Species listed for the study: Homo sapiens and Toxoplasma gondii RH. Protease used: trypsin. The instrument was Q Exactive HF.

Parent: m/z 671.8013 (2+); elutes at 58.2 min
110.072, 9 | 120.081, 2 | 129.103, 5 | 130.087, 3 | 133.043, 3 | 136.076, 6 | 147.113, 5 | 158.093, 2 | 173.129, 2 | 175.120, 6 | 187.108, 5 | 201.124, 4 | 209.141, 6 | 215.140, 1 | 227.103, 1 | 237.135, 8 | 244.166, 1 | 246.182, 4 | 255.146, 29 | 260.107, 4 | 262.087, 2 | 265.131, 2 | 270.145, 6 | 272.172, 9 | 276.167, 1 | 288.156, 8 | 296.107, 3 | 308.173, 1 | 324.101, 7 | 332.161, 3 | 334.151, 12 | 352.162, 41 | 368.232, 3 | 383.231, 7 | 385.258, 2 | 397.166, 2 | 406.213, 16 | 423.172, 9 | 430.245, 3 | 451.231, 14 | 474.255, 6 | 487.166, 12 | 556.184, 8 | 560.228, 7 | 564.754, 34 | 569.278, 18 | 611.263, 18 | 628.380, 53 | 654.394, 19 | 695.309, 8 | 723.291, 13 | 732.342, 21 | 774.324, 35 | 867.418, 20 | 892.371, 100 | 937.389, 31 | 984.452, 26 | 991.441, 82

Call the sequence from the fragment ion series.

Since the precursor at m/z 671.8013 has charge 2+, its neutral mass is 1341.588 Da.

y-ion series, C-terminus onward, starting at 19.018 (water plus a proton):
y1 147.113: +128.095 = K
y2 246.182: +99.069 = V
y3 406.213: +160.031 = C(+57.02)
y4 569.278: +163.065 = Y
y5 732.342: +163.064 = Y
y6 892.371: +160.029 = C(+57.02)
y7 991.441: +99.070 = V
Subtracting the last y ion from MH+: 351.15 = a gap, not read here

b series read N-terminus first; origin at a proton (1.007):
b 352.162: +351.155 = a gap, not read here
b 451.231: +99.069 = V
b 611.263: +160.032 = C(+57.02)
b 774.324: +163.061 = Y
b 937.389: +163.065 = Y
From the last b ion to the whole peptide (MH+, less water): 387.20 = a gap, not read here

From these steps alone: [351.155]VC[Carbamidomethyl]YYC[Carbamidomethyl]VK.

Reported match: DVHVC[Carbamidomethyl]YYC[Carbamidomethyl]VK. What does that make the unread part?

The gap of 351.155 is DVH, calculated 351.154.
Its calculated mass is 1341.585 Da, and the precursor gives 1341.588.

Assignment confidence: near certain
Labelled peaks: 110.072 Imm-H; 129.103 y1-H2O; 130.087 y1-NH3; 133.043 Imm-C(cam); 136.076 Imm-Y; 147.113 y1; 187.108 a2; 209.141 int. VH-CO; 237.135 int. VH; 246.182 y2; 260.107 int. VC[Carbamidomethyl]; 296.107 int. C[Carbamidomethyl]Y-CO; 324.101 int. C[Carbamidomethyl]Y; 334.151 b3-H2O; 352.162 b3; 397.166 int. HVC[Carbamidomethyl]; 406.213 y3; 423.172 int. VC[Carbamidomethyl]Y; 451.231 b4; 487.166 int. C[Carbamidomethyl]YY; 560.228 int. HVC[Carbamidomethyl]Y; 564.754 y8++; 569.278 y4; 611.263 b5; 732.342 y5; 774.324 b6; 892.371 y6; 937.389 b7; 991.441 y7